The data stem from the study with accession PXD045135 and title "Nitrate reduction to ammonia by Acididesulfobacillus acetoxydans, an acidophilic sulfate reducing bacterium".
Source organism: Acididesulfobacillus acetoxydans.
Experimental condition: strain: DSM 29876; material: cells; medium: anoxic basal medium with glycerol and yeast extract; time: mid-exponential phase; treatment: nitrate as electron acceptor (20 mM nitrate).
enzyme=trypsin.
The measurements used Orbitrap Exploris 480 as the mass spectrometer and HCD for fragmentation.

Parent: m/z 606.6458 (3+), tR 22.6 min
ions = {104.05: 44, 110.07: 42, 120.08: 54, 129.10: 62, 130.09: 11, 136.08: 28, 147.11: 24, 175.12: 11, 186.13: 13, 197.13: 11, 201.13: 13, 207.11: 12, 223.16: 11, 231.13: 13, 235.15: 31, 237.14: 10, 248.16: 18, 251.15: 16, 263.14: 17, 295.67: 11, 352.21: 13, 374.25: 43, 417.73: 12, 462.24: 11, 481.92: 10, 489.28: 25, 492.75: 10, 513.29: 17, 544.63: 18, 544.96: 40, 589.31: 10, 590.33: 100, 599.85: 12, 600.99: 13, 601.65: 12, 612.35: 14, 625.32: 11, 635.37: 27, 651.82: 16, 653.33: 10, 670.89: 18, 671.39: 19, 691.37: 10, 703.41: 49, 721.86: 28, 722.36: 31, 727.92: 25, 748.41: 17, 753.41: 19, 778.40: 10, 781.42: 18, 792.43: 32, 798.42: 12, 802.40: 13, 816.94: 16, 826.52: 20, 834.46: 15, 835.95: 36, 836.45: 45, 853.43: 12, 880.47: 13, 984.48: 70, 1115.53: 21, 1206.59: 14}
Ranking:
1) VYIHVADADMLTDARK - 90%
Molecular formula: C79H128N22O25S | Monoisotopic mass: 1816.9142 Da | Precursor mass error: +0.8 ppm | Matched intensity: 56% | Backbone bonds with an ion: 11 of 15 | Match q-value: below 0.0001 | Residues the ladder does not order: V1-Y2, A6-D7, A8-D9, A14-R15
Annotation: 104.05 [M immonium], 110.07 [H immonium], 129.10 [y1-18], 130.09 [y1-17], 136.08 [Y immonium], 147.11 [y1], 223.16 [internal IH-28], 235.15 [a2], 237.14 [internal HV], 251.15 [internal IH], 263.14 [b2], 295.67 [y5(2+)], 352.21 [y6(2+)], 374.25 [y3], 417.73 [y7(2+)], 489.28 [y4], 492.75 [b9(2+)], 513.29 [b4], 590.33 [y5], 612.35 [b5], 653.33 [y12(2+)], 703.41 [y6], 721.86 [y13(2+)], 722.36 [y13(2+) isotope], 778.40 [y14(2+)], 798.42 [b7], 834.46 [y7], 984.48 [b9], 1115.53 [b10], 1206.59 [y11]